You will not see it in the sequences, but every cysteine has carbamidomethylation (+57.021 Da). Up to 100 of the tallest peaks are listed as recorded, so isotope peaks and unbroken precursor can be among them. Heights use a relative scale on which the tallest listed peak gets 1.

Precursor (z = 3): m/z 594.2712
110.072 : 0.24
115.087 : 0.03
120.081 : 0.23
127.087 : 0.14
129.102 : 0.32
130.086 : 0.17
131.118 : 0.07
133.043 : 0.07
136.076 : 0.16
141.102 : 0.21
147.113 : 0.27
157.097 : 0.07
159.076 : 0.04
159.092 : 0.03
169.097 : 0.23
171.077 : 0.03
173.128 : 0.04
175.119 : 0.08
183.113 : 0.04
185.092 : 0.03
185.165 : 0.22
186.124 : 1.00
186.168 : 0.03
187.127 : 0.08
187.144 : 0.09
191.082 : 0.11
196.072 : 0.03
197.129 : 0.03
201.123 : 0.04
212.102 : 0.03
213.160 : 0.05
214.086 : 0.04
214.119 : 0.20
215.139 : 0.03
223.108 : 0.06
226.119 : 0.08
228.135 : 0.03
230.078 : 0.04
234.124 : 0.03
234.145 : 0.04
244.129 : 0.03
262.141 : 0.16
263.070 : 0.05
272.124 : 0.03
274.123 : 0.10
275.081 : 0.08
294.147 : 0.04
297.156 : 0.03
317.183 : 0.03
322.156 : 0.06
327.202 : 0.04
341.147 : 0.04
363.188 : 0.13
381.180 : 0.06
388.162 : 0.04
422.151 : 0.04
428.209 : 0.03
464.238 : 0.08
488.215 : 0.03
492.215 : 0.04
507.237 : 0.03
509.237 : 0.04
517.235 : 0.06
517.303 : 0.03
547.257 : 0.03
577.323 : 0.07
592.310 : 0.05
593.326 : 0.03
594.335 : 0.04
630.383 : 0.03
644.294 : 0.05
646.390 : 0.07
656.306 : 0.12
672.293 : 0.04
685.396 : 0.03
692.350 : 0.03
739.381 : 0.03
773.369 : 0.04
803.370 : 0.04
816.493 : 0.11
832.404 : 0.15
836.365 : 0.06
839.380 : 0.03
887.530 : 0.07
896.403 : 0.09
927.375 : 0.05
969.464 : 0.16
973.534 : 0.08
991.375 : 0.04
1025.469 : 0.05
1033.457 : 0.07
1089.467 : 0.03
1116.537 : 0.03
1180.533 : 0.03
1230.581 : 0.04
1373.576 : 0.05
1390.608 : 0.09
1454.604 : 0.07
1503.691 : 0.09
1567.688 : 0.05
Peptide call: NVLCNFHGM[+15.9949]DLTTDK [firm]
Monoisotopic mass: 1779.7920 Da
Matched intensity: 52%
Backbone bonds with an ion: 12 of 14
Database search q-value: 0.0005
Protein: Small ribosomal subunit protein eS1 (Q95V35)
Location: 98-112
Neutral mass: 1779.792 Da
Residues whose order the peaks leave open: N1-V2, C4-N5
Annotation: 147.113 is y1; 262.141 is y2; 363.188 is y3; 464.238 is y4; 577.323 is y5; 692.350 is y6; 839.380 is y7; 896.403 is y8; 1033.457 is y9; 517.235 is y9(2+); 1180.533 is y10; 1454.604 is y12; 1567.688 is y13; 214.119 is b2; 327.202 is b3; 1089.467 is b9; 129.102 is y1-18; 130.086 is y1-17; 244.129 is y2-18; 832.404 is y8-64; 969.464 is y9-64; 1116.537 is y10-64; 1230.581 is y11-64; 1390.608 is y12-64; 1503.691 is y13-64; 1025.469 is b9-64; 186.124 is a2; 388.162 is internal-LCN; 422.151 is internal-CNF; 110.072 is immonium H; 120.081 is immonium F; 133.043 is immonium C(cam); 187.127 is a2 M+1

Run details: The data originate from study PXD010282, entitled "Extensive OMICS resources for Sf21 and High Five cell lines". Species in the dataset: Spodoptera frugiperda and Trichoplusia ni. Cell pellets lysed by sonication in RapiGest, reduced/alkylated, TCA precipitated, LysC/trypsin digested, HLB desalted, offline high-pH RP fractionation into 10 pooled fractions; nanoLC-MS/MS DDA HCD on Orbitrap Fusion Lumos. Digestion protease: trypsin. Charge deconvolution was applied to those fragments whose charge was readable.